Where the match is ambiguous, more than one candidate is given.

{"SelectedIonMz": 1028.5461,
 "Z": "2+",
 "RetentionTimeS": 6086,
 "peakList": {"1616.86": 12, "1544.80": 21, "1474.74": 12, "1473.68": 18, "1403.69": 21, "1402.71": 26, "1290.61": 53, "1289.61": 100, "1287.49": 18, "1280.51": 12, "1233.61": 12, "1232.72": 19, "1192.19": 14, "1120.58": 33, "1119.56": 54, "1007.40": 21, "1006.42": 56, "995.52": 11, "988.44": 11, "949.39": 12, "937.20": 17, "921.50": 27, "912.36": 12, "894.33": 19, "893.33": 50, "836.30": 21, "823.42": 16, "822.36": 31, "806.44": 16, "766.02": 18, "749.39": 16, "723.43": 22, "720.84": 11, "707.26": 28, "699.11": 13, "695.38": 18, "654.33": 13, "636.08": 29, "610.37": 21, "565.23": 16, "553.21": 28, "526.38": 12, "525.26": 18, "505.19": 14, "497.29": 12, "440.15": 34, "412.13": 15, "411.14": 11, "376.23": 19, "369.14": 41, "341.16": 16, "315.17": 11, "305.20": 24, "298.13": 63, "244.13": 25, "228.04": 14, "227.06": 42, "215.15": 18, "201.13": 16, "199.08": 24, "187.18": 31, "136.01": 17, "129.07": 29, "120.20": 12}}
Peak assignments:
| m/z | ion |
|---|---|
| 129.07 | y1-H2O |
| 187.18 | a2 |
| 215.15 | b2 |
| 305.20 | y3 |
| 376.23 | y4 |
| 505.19 | y5 |
| 565.23 | b6-H2O |
| 654.33 | b7 |
| 707.26 | y7 |
| 749.39 | b8-H2O |
| 806.44 | b9-H2O |
| 822.36 | y8 |
| 823.42 | y8 isotope |
| 893.33 | y9 |
| 894.33 | y9 isotope |
| 921.50 | y19++ |
| 988.44 | y10-H2O |
| 1006.42 | y10 |
| 1007.40 | y10 isotope |
| 1119.56 | y11 |
| 1120.58 | y11 isotope |
| 1232.72 | y12 |
| 1233.61 | y12 isotope |
| 1289.61 | y13 |
| 1290.61 | y13 isotope |
| 1402.71 | y14 |
| 1403.69 | y14 isotope |
| 1473.68 | y15 |
| 1474.74 | y15 isotope |
| 1544.80 | y16 |
Suggested sequence: TIPEAAALGLILADSDEATGK
Conf.: almost certain
Elemental formula: C89H150N22O33
Mass error: +2.0 ppm
Explained intensity: 55%
Measured neutral mass: 2055.078 Da
Residues the ladder does not order: T1-I2, P3-A5, S15-D16, T19-K21

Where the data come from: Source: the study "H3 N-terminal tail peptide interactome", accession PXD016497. Origin (species): Xenopus laevis. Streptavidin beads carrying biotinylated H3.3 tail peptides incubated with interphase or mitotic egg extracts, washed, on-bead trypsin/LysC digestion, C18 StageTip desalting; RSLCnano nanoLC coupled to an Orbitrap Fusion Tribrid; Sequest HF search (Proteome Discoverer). Conditions of this sample: material: egg extract; extract: biotinylated H3.3 N-terminal tail peptide pull-down, streptavidin beads. Proteolytic enzyme: trypsin. The method of fragmentation was HCD. The fragment scans are low resolution (about ±0.5 m/z).